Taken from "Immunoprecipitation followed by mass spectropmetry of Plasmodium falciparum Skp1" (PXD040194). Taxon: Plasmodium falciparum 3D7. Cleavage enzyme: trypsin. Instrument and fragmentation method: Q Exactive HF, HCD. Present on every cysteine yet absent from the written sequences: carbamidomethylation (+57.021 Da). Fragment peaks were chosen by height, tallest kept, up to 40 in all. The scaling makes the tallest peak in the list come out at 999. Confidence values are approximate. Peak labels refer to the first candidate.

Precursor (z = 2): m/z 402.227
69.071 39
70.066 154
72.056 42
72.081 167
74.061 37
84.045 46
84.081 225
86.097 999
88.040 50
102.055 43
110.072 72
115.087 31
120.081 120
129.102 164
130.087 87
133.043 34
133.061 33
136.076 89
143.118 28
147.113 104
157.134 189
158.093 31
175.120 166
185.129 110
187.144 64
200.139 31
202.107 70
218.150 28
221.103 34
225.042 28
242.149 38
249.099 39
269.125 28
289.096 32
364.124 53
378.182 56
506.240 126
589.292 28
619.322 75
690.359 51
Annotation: 147.113 y1, 218.150 y2, 378.182 y3, 506.240 y5, 619.322 y6, 690.359 y7, 185.129 b2, 129.102 y1-H2O, 130.087 y1-NH3, 200.139 y2-H2O, 157.134 a2, 242.149 int ALG, 289.096 int GAC, 84.081 K-NH3 immonium, 86.097 L/I immonium, 133.043 C(cam) immonium
Interpretation: IALGACAK
Conf.: 0.99
Modified residues: only the fixed ones
Monoisotopic mass: 802.4371 Da
Bonds covered: 6 of 7
Protein: Purine nucleoside phosphorylase (PNP, Q8I3X4)
Residues: 232-239
Organism: Plasmodium falciparum